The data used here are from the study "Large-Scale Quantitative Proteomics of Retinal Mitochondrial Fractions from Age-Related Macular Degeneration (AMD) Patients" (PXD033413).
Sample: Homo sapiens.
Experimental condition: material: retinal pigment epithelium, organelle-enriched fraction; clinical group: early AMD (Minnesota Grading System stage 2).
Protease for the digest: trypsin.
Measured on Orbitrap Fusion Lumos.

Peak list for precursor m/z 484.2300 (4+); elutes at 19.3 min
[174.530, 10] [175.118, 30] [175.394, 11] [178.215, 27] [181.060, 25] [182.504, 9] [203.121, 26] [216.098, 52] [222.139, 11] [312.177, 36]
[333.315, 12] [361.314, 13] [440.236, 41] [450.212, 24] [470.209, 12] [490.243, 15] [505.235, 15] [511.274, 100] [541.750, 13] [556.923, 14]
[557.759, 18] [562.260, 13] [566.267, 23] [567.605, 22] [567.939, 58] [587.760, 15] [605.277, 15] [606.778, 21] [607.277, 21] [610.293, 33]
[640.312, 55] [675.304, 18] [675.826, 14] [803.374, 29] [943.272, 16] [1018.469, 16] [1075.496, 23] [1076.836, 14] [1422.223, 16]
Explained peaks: 175.118 [y1 +R] | 312.177 [y2 +H] | 440.236 [y3 +Q] | 511.274 [y4 +A] | 640.312 [y5 +E] | 803.374 [y6 +Y] | 1018.469 [y8 +SQ] | 1075.496 [y9 +G] | 606.778 [y10 2+ +H] | 675.304 [y11 2+ +H] | 216.098 [b2 +SQ] | 566.267 [b10 2+] | 450.212 [b8-NH3 2+] | 557.759 [b10-NH3 2+] | 607.277 [y10 2+ isotope]
Peptide candidates:
  SQQLQHHGSQYEAQHR (confidence 99%)
Modified residues: none; Molecular formula: C80H120N30O27; Precursor mass error: -1.6 ppm; Cleavages seen: 11 of 15; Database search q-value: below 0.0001; Protein: Suppressor of tumorigenicity 7 protein (ST7, Q9NRC1); Location: 274-289; Organism: Homo sapiens